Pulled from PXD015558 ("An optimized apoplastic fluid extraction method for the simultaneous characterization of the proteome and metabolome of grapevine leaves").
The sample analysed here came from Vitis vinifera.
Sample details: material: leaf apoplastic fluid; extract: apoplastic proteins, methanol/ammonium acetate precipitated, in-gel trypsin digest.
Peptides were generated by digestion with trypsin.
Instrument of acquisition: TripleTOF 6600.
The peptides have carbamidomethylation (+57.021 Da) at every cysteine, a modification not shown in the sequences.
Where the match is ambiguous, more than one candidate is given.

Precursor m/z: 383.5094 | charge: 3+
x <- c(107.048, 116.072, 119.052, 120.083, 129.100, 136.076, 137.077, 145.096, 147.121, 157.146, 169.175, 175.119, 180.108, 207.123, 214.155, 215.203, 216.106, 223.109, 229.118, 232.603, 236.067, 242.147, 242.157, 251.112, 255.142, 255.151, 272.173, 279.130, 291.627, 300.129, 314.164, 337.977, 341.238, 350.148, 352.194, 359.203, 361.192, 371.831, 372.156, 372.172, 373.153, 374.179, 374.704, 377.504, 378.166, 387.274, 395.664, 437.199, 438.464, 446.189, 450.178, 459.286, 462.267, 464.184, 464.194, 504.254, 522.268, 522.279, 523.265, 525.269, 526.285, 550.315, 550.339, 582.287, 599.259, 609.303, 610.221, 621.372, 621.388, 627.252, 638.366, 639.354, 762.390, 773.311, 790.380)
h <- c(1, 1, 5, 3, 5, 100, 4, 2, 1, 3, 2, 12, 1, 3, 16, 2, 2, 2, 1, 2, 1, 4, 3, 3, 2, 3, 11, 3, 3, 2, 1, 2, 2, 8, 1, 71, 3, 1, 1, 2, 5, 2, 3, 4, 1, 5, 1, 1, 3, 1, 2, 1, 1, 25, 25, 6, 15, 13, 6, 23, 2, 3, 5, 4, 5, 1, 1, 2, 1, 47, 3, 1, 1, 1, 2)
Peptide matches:
  [Delta:H(2)C(2)]-DHANYYSPR, 75%
Measured neutral mass: 1147.506 Da
Fragment annotation:
| m/z | ion |
|---|---|
| 136.08 | imm(Y) |
| 137.08 | imm(Y) M+1 |
| 175.12 | y1 |
| 180.11 | y3++ |
| 232.60 | b4++ |
| 251.11 | a2 |
| 255.14 | y2-NH3 |
| 272.17 | y2 |
| 350.15 | b3 |
| 359.20 | y3 |
| 377.50 | p-H2O+++ |
| 395.66 | b6++ |
| 446.19 | b4-H2O |
| 464.18 | b4 |
| 504.25 | y8++ |
| 522.27 | y4 |
| 523.27 | y4 M+1 |
| 599.26 | a5 |
| 610.22 | b5-NH3 |
| 627.25 | b5 |
| 773.31 | b6-NH3 |